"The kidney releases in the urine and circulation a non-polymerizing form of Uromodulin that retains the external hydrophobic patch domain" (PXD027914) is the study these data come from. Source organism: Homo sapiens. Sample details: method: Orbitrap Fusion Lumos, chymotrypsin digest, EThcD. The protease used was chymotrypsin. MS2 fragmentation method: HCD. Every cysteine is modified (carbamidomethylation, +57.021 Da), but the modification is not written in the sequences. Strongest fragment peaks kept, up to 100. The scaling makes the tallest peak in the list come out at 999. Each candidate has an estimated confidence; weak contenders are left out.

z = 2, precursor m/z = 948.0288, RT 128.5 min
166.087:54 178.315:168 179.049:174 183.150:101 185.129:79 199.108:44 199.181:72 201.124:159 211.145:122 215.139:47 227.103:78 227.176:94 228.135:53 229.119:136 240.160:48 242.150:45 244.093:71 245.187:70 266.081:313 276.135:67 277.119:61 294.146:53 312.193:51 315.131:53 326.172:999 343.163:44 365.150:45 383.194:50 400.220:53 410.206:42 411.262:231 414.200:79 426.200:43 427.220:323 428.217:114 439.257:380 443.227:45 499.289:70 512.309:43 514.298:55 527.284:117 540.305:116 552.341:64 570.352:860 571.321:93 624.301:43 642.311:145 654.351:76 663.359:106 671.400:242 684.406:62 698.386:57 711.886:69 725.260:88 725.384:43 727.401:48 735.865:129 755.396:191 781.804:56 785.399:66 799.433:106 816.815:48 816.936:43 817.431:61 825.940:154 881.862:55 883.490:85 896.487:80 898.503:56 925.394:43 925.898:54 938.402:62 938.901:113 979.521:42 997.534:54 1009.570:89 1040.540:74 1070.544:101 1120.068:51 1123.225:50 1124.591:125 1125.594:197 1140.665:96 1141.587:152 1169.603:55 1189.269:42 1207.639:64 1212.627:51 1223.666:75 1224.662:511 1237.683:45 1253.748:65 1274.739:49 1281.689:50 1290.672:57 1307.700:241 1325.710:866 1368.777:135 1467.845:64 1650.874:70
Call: LAGGEVDLKNQVTPLDIL
Conf.: 0.99
Modified residues: none | Calculated mass: 1894.0411 Da | Mass error: +1.0 ppm | Protein: Pro-epidermal growth factor (EGF, P01133) | Position in protein: 789-806 | Species: Homo sapiens | Neutral mass: 1894.043 Da
Fragment ions: [(245.187, "y2"), (570.352, "y5"), (671.400, "y6"), (1140.665, "y10"), (1253.748, "y11"), (1368.777, "y12"), (1467.845, "y13"), (185.129, "b2"), (242.150, "b3"), (428.217, "b5"), (527.284, "b6"), (642.311, "b7"), (755.396, "b8"), (883.490, "b9"), (997.534, "b10"), (1125.594, "b11"), (1224.662, "b12"), (1325.710, "b13"), (663.359, "b13 2+"), (711.886, "b14 2+"), (1650.874, "b16"), (825.940, "b16 2+"), (227.176, "y2-H2O"), (552.341, "y5-H2O"), (410.206, "b5-H2O"), (624.301, "b7-H2O"), (979.521, "b10-H2O"), (1207.639, "b12-NH3"), (1307.700, "b13-H2O"), (654.351, "b13-H2O 2+"), (816.936, "b16-H2O 2+"), (817.431, "b16-NH3 2+"), (400.220, "a5"), (499.289, "a6"), (727.401, "a8"), (183.150, "internal-PL-CO"), (199.108, "internal-TP"), (201.124, "internal-VT"), (211.145, "internal-PL"), (228.135, "internal-QV"), (229.119, "internal-EV"), (244.093, "internal-GGE"), (312.193, "internal-TPL"), (315.131, "internal-AGGE"), (326.172, "internal-PLD"), (343.163, "internal-GGEV"), (411.262, "internal-VTPL"), (427.220, "internal-TPLD"), (439.257, "internal-PLDI"), (443.227, "internal-NQVT")]